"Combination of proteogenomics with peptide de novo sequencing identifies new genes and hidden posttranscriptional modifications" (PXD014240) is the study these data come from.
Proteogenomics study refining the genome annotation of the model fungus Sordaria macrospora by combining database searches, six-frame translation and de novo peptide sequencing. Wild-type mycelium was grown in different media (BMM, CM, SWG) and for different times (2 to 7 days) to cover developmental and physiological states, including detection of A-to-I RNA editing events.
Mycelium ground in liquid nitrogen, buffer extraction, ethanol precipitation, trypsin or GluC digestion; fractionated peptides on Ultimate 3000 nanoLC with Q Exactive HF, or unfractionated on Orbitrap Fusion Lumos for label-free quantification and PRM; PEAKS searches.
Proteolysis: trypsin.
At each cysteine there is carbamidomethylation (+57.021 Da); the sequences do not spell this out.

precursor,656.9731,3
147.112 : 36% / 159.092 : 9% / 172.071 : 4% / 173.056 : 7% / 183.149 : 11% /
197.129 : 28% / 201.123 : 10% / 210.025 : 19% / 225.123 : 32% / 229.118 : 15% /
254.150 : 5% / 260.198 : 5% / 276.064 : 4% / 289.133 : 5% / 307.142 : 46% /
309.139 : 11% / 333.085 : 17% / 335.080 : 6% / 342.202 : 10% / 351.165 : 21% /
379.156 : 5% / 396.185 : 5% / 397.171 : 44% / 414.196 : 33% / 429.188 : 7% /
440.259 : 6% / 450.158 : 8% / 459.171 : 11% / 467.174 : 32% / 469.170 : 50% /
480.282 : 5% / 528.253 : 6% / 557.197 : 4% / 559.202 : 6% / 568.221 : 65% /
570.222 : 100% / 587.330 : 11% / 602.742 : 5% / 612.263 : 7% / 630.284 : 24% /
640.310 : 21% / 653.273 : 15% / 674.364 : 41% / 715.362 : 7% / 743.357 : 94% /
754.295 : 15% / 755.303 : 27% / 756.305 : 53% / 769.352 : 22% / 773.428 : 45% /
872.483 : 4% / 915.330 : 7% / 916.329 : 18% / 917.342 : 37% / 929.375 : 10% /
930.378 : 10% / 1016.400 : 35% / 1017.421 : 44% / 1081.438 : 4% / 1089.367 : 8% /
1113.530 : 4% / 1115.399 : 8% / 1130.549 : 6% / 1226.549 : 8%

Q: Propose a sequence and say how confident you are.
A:
1. [+42.0106]-ADTDKGLPISCECGYIK: firm, 99%

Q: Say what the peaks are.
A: y1 = 147.11; y2 = 260.20; y4 = 480.28; b6-H2O = 612.26; b6 = 630.28; y5 = 640.31; a7 = 715.36; b7 = 743.36; y6 = 769.35; y7 = 929.38; y7 iso1 = 930.38; y8 = 1016.40; y10 = 1226.55

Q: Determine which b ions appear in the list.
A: b6 and b7.

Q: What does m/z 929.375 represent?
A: The signal at m/z 929.375 corresponds to y7, namely the last 7 residues (CECGYIK), charge 1+.